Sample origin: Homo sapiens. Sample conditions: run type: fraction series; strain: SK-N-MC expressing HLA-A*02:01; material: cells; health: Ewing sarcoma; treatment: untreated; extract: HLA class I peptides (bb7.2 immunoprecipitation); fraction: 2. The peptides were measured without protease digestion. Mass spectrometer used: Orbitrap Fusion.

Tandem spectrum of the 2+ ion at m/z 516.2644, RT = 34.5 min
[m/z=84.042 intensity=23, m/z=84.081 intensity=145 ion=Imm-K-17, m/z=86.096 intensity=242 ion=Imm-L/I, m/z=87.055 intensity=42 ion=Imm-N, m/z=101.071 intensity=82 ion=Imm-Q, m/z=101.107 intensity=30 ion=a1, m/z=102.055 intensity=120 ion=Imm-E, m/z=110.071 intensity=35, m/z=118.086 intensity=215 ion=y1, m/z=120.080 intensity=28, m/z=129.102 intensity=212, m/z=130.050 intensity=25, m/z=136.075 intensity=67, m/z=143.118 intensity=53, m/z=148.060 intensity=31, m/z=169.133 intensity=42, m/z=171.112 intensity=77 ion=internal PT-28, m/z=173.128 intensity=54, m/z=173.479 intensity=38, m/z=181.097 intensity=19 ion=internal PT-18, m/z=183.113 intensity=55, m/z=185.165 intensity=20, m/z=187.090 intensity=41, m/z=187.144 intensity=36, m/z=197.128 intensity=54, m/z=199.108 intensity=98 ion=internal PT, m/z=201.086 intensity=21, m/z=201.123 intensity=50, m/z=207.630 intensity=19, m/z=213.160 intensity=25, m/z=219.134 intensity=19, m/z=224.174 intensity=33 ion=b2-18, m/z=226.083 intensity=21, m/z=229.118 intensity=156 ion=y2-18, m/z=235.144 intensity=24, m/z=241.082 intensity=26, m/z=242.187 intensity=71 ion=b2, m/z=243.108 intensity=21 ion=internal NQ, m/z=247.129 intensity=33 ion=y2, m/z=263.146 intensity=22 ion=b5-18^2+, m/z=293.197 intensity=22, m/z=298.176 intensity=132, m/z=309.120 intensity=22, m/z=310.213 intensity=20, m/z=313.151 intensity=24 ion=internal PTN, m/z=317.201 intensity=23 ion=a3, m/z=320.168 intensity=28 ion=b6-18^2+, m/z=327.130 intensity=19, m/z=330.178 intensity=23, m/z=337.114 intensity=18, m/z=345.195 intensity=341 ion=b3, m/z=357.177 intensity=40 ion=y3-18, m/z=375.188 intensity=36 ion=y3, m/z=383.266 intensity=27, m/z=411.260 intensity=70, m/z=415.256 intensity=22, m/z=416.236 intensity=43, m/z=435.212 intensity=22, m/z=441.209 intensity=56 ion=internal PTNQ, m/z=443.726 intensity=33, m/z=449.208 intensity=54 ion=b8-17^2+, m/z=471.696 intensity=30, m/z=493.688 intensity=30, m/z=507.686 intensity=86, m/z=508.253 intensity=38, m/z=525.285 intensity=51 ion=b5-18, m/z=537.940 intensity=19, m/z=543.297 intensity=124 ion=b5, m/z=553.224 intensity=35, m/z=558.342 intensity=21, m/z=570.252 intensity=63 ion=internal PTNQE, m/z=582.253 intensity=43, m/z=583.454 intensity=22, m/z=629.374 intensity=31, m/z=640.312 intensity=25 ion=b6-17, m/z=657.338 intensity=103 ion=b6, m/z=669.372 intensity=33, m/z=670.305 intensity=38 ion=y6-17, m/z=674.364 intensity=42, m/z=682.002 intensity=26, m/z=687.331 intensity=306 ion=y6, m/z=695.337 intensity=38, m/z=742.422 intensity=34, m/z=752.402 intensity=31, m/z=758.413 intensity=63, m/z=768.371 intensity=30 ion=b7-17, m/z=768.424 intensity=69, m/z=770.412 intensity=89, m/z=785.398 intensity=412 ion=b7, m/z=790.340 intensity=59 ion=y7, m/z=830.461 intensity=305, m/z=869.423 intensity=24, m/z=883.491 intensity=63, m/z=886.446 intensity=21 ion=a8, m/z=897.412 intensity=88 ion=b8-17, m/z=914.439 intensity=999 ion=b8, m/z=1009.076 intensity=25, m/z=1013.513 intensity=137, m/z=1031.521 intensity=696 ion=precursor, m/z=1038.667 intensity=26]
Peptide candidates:
1. KLCPTNQEV 99%
Molecular formula: C43H74N12O15S; Calculated monoisotopic mass: 1030.5117 Da; Explained intensity: 64%; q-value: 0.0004; Protein: Protein TANC1 (TANC1, Q9C0D5); Position in protein: 1398-1406; Stretches of unproven order: K1-L2, P4-T5